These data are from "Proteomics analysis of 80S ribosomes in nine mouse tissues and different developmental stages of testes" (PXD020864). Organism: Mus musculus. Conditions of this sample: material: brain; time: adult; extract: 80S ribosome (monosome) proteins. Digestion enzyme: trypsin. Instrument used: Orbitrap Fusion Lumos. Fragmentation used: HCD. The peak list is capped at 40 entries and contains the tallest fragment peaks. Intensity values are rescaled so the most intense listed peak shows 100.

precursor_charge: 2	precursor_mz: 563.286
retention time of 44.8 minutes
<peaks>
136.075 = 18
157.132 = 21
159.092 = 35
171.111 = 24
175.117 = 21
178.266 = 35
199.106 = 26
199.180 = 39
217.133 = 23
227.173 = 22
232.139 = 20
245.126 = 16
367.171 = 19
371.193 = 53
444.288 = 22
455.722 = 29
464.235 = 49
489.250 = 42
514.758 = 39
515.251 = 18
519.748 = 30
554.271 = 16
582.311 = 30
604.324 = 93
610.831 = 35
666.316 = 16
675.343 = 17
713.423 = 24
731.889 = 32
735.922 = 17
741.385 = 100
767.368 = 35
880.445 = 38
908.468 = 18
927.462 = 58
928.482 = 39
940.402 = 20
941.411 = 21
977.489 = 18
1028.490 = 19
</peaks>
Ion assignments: immonium W at 159.092, a2 at 171.111, y1 at 175.117, b2 at 199.106, y2 at 232.139, b3-H2O at 367.171, y6++ at 371.193, y4 at 444.288, y7-NH3++ at 455.722, y7++ at 464.235, y8++ at 514.758, p-H2O++ at 554.271, y5 at 604.324, y6 at 741.385, y7 at 927.462, y8 at 1028.490
Sequences that fit: {"PTWHC[Carbamidomethyl]IVGR": "99%"}
Chemical formula: C50H76N16O12S; Theoretical neutral mass: 1124.5549 Da; Cleavages seen: 7 of 8; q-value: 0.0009; Neutral mass: 1124.557 Da